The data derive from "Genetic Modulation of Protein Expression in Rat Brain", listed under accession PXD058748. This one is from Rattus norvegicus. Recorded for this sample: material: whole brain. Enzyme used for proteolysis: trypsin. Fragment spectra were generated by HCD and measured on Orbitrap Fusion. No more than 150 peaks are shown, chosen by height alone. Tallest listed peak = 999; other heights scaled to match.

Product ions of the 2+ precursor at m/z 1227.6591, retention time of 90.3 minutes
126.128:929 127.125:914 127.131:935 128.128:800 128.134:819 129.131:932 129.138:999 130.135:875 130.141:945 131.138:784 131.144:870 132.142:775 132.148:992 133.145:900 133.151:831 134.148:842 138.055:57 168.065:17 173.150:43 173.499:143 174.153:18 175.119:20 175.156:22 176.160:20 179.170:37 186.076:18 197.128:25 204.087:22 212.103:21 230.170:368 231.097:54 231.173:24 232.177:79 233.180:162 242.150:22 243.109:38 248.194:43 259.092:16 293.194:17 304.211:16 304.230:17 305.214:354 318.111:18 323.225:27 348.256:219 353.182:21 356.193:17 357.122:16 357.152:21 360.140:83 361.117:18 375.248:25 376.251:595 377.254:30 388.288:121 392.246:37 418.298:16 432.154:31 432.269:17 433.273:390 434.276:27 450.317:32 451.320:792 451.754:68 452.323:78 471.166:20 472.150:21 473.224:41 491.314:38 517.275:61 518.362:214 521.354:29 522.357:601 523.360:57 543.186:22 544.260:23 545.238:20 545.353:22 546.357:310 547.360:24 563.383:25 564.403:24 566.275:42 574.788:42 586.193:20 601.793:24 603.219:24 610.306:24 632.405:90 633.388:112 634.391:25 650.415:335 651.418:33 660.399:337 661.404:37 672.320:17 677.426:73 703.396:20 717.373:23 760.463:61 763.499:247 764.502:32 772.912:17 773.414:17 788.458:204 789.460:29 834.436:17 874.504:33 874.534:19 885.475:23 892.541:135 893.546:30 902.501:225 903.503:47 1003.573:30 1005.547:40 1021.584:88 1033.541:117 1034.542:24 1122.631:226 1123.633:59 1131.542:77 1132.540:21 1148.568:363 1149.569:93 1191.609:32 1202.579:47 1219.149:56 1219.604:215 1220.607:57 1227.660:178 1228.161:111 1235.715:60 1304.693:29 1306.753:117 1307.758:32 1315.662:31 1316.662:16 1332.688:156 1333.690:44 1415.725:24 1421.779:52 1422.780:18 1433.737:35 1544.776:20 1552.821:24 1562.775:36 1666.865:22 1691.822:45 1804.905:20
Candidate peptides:
#1 (+304.21)-AGLNQNMDAITEELQAK(+304.21) 99%
Chemical formula: C92[13C]14H178N24[15N]4O35S; Theoretical neutral mass: 2453.3081 Da; Mass error: -1.8 ppm; Share of listed intensity explained: 91%; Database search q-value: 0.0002; Source protein: Microtubule-actin cross-linking factor 1 (Macf1, D3ZHV2); Location: 2923-2939; Protein's organism: Rattus norvegicus; Precursor neutral mass: 2453.304 Da; Order not fixed by the main ion series: none
Peak labels: 126.128 tag reporter; 127.125 tag reporter; 127.131 tag reporter; 128.128 tag reporter; 128.134 tag reporter; 129.131 tag reporter; 129.138 tag reporter; 130.135 tag reporter; 130.141 tag reporter; 131.138 tag reporter; 131.144 tag reporter; 132.142 tag reporter; 132.148 tag reporter; 133.145 tag reporter; 133.151 tag reporter; 134.148 tag reporter; 231.097 internal TE; 242.150 internal LQ; 243.109 internal NQ; 259.092 internal EE; 305.214 tag ion; 318.111 internal MDA; 348.256 a1; 356.193 internal LNQ; 357.152 internal NQN; 360.140 internal TEE; 361.117 internal NMD; 376.251 b1; 377.254 b1 isotope; 432.154 internal NMDA; 433.273 b2; 434.276 b2 isotope; 451.320 y1; 452.323 y1 isotope; 473.224 internal ITEE; 518.362 a3; 522.357 y2; 523.360 y2 isotope; 546.357 b3; 547.360 b3 isotope; 632.405 y3-H2O; 633.388 y3-NH3; 634.391 y3-NH3 isotope; 650.415 y3; 651.418 y3 isotope; 660.399 b4; 661.404 b4 isotope; 760.463 a5; 763.499 y4; 764.502 y4 isotope; 788.458 b5; 789.460 b5 isotope; 874.504 a6; 874.534 y5-H2O; 885.475 b6-NH3; 892.541 y5; 893.546 y5 isotope; 902.501 b6; 903.503 b6 isotope; 1003.573 y6-H2O; 1005.547 a7; 1021.584 y6; 1033.541 b7; 1034.542 b7 isotope; 1122.631 y7; 1123.633 y7 isotope; 1131.542 b8-NH3; 1132.540 b8-NH3 isotope; 1148.568 b8; 1149.569 b8 isotope; 1191.609 a9; 1202.579 b9-NH3; 1219.149 parent-NH3++; 1219.604 b9; 1220.607 b9 isotope; 1227.660 parent++; 1228.161 parent++ isotope; 1235.715 y8; 1304.693 a10; 1306.753 y9; 1307.758 y9 isotope; 1315.662 b10-NH3; 1316.662 b10-NH3 isotope; 1332.688 b10; 1333.690 b10 isotope; 1415.725 b11-H2O; 1421.779 y10; 1422.780 y10 isotope; 1433.737 b11; 1544.776 b12-H2O; 1552.821 y11; 1562.775 b12; 1666.865 y12; 1691.822 b13; 1804.905 b14